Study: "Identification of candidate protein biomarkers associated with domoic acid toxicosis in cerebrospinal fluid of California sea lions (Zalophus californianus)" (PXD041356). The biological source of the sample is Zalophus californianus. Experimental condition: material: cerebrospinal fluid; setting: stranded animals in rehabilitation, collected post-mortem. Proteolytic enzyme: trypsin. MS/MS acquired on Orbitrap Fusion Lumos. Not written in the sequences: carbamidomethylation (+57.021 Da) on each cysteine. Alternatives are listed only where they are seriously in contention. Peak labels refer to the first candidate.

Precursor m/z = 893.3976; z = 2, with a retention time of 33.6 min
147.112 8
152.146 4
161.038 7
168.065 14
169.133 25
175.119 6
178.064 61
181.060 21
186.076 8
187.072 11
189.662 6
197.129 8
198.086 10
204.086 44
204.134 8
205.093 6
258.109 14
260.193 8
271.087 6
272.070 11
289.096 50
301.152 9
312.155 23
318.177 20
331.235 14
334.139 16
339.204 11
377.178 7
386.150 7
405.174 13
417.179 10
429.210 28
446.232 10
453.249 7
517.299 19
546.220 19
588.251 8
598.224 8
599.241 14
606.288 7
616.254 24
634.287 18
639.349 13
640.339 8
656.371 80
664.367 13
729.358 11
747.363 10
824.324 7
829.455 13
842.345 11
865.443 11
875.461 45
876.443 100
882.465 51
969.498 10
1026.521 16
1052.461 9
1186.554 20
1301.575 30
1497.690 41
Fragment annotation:
m/z 147.112: y1
m/z 204.134: y2
m/z 318.177: y3
m/z 446.232: y4
m/z 656.371: y6
m/z 882.465: y8
m/z 969.498: y9
m/z 1026.521: y10
m/z 1186.554: y11
m/z 1301.575: y12
m/z 1497.690: y14
m/z 289.096: b2
m/z 386.150: b3
m/z 301.152: y3-NH3
m/z 429.210: y4-NH3
m/z 639.349: y6-NH3
m/z 865.443: y8-NH3
m/z 271.087: b2-H2O
m/z 272.070: b2-NH3
m/z 312.155: int(PVD)
m/z 339.204: int(PIQ)
Possible sequences: {"CQPVDCGSPEPIQNGK": "99%"}
Modified residues: only the fixed ones | Elemental formula: C72H116N22O27S2 | Monoisotopic mass: 1784.7822 Da | Share of listed intensity explained: 41% | Backbone bonds with an ion: 12 of 15 | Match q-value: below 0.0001 | Organism: Zalophus californianus | Neutral mass: 1784.781 Da